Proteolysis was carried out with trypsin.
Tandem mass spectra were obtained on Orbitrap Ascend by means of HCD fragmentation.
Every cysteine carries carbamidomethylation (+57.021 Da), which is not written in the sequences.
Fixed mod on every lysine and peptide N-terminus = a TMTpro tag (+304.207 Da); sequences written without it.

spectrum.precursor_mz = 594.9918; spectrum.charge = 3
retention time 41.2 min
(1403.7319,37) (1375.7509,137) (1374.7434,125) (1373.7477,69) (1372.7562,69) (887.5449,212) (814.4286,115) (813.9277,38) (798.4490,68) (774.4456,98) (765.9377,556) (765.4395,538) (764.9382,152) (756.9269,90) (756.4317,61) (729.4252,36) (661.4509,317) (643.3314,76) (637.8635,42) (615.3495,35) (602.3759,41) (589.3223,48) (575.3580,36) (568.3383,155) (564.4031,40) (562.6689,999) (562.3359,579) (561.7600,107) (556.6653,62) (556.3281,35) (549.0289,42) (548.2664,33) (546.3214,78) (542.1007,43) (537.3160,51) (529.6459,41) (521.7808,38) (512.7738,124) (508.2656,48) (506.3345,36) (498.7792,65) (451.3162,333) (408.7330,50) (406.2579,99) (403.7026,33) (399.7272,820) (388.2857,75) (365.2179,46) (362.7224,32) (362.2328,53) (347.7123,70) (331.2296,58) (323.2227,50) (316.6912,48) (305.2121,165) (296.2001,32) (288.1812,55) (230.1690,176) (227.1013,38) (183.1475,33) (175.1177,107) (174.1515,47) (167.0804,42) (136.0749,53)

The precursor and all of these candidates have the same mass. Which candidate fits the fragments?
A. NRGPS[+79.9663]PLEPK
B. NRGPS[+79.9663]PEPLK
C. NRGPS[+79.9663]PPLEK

Answer: B
Matched b and y ions per candidate: 7 for A, 11 for B and 7 for C.

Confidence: confident
Fragment ions: 451.3162: y1, 564.4031: y2, 661.4509: y3, 331.2296: y3++, 887.5449: y5, 575.3580: b2, 288.1812: b2++, 316.6912: b3++, 729.4252: b4, 365.2179: b4++, 561.7600: b7++, 615.3495: b3-NH3, 798.4490: b5-H3PO4, 399.7272: b5-H3PO4++, 512.7738: b7-H3PO4++, 562.3359: precursor-H3PO4+++, 589.3223: precursor-NH3+++, 305.2121: whole tag, 562.6689: precursor-H3PO4+++ isotope